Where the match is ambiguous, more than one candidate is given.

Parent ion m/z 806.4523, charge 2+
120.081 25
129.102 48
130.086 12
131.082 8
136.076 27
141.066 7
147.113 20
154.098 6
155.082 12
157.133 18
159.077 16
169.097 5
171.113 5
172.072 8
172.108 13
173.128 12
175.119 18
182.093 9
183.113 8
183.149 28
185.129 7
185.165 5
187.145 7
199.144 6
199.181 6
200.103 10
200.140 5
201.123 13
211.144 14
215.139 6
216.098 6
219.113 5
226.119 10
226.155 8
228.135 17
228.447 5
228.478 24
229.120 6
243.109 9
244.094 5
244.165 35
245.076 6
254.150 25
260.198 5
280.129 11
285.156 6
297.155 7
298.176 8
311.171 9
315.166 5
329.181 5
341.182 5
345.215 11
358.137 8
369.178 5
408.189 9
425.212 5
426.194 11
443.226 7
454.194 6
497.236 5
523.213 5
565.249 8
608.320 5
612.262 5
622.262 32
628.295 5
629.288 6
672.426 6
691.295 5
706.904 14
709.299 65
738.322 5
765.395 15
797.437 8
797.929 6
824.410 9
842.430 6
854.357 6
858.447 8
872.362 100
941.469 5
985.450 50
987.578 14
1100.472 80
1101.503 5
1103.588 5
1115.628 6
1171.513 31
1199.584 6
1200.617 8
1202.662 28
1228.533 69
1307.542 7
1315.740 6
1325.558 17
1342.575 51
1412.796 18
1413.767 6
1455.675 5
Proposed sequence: QAPLSQSDITILTPK (prob. 99%)
Chemical formula: C71H122N18O24 | Theoretical neutral mass: 1610.8879 Da | Explained intensity: 21% | Bonds covered: 9 of 14 | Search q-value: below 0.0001 | Protein match: Homeobox protein cut-like 1 (CUX1, P39880) | Observed mass: 1610.890 Da
Matched peaks: y1-18 129.102, y1-17 130.086, y1 147.113, a2 172.108, b2-18 182.093, b2 200.103, y2-18 226.155, y2 244.165, b3-17 280.129, b3 297.155, y3 345.215, y6 672.426, y13^2+ 706.904, precursor-18^2+ 797.437, precursor-17^2+ 797.929, y9 987.578, y10 1115.628, y11 1202.662, y12 1315.740, y13 1412.796

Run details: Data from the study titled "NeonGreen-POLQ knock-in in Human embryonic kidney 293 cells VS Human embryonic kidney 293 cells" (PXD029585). Sample source (organism): Homo sapiens. The sample: strain: HEK-293T; material: nuclear extract; extract: mNeonGreen-Trap immunoprecipitation. Proteins were proteolysed with trypsin. How were the spectra acquired? On Orbitrap Exploris 480, using HCD.